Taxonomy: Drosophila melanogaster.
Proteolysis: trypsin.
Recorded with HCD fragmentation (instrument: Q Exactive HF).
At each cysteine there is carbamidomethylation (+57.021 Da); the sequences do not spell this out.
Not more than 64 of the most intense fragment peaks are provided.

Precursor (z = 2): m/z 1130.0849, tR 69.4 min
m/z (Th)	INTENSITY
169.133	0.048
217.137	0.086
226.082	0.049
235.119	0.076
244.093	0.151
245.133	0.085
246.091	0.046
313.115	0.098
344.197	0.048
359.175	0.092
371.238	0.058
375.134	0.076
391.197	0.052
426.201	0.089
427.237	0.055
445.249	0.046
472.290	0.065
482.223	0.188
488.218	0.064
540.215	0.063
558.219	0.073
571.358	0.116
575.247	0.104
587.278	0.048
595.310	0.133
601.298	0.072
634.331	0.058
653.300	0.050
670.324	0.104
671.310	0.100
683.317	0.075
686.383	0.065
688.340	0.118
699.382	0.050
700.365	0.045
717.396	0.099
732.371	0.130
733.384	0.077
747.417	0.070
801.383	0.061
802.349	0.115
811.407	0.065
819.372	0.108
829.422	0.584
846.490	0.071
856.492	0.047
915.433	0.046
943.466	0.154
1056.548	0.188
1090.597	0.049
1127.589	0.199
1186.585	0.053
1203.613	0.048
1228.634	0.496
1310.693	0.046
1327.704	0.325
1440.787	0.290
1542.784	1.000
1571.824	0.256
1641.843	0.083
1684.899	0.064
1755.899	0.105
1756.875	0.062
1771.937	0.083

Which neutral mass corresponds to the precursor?
Subtract 1.00728 from the m/z and multiply the result by 2: 2258.155 Da.

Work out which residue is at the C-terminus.
Lysine (K).

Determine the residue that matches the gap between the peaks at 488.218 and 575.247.
That is a gap of 87.029, so it matches serine (S) (residue mass 87.032).

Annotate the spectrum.
m/z 482.223: y4
m/z 595.310: y5 +I
m/z 732.371: y6 +H
m/z 829.422: y7 +P
m/z 943.466: y8 +N
m/z 1056.548: y9 +L
m/z 1127.589: y10 +A
m/z 1228.634: y11 +T
m/z 1327.704: y12 +V
m/z 1440.787: y13 +L
m/z 1571.824: y14 +M
m/z 1684.899: y15 +L
m/z 1771.937: y16 +S
m/z 245.133: b2 +IM
m/z 359.175: b3 +N
m/z 488.218: b4 +E
m/z 575.247: b5 +S
m/z 688.340: b6 +L
m/z 819.372: b7 +M
m/z 1203.613: b11
m/z 811.407: y7-H2O
m/z 558.219: b5-NH3
m/z 670.324: b6-H2O
m/z 671.310: b6-NH3
m/z 802.349: b7-NH3
m/z 915.433: b8-NH3
m/z 1186.585: b11-NH3
m/z 217.137: a2
m/z 226.082: internal NE-H2O
m/z 235.119: internal PH
m/z 244.093: internal NE
m/z 246.091: internal MN
m/z 375.134: internal MNE
m/z 445.249: internal SLML
m/z 683.317: internal PHIGYD

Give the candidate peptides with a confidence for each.
IMNESLMLVTALNPHIGYDK (99%)

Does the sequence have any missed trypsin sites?
Missed sites: 0.

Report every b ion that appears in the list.
b2, b3, b4, b5, b6, b7 and b11.

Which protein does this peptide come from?
fumarate hydratase (Fum2, Q9W3X5), residues 442 to 461; the same sequence is also encoded elsewhere (other genes: 1).

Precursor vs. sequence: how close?
The deviation from the calculated m/z of 1130.0792 is +5.0 ppm.